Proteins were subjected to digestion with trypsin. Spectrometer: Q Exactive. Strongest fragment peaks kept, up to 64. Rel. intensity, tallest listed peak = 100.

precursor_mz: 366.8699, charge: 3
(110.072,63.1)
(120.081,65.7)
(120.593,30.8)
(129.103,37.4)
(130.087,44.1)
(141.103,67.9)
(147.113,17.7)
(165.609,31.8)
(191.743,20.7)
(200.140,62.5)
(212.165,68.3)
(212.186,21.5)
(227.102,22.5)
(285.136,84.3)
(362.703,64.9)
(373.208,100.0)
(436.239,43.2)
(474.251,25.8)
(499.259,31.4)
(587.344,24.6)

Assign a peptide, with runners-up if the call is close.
{"NIFHITPEK": 0.99}

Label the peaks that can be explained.
H immonium 110.072; F immonium 120.081; y1-H2O 129.103; y1-NH3 130.087; y1 147.113; a2 200.140; int(PE) 227.102; int(FH) 285.136; y6²⁺ 362.703; y3 373.208; y7²⁺ 436.239; y4 474.251; y5 587.344

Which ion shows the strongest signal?
m/z 373.208 is labelled y3, which refers to the last 3 residues (PEK), charge 1+.

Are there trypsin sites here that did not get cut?
Zero missed sites.

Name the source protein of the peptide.
Probable phosphatase YqeG (yqeG, P54452), residues 14 to 22.

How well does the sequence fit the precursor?
Error in ppm: +0.8 (calculated m/z 366.8696).